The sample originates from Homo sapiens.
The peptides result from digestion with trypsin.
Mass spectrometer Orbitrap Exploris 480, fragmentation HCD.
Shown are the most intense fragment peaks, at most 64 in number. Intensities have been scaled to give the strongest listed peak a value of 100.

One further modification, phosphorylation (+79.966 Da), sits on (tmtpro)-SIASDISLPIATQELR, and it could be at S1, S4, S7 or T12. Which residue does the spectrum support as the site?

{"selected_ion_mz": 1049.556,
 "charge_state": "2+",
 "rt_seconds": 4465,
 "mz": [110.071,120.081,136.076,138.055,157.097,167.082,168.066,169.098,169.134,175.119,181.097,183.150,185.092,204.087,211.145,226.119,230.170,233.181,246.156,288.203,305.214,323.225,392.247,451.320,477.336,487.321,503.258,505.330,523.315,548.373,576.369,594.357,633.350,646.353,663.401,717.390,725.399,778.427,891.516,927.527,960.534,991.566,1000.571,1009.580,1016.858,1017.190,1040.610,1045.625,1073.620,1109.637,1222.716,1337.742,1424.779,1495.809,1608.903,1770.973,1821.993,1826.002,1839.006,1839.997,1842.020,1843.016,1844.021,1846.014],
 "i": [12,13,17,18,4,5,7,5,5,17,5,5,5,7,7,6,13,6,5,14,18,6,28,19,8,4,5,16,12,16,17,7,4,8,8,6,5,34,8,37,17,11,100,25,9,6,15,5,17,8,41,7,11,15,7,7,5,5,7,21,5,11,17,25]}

The site turns out to be S7: (tmtpro)-SIASDIS(ph)LPIATQELR. A modification at S7 accounts for b4 at 663.401, b5 at 778.427 and b6 at 891.516, whereas one at S4 does not. Putting the modification on S7 matches y5 at 646.353, y8 at 927.527 and y9 at 1040.610; putting it on T12 does not. Take b1 at 392.247, b3 at 576.369 and b5 at 778.427: this evidence fits S7 and not S1.

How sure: 99%
What each peak is:
mz,ion
175.119,y1
183.150,internal LP-CO
211.145,internal LP
288.203,y2
305.214,intact tag
392.247,b1
477.336,a2
487.321,b2-H2O
505.330,b2
548.373,a3
576.369,b3
646.353,y5
663.401,b4
717.390,y6
778.427,b5
891.516,b6
927.527,y8
960.534,b7-H3PO4
1000.571,parent-H3PO4 2+
1040.610,y9
1073.620,b8-H3PO4
1109.637,y10-H3PO4
1222.716,y11-H3PO4
1337.742,y12-H3PO4
1424.779,y13-H3PO4
1495.809,y14-H3PO4
1608.903,y15-H3PO4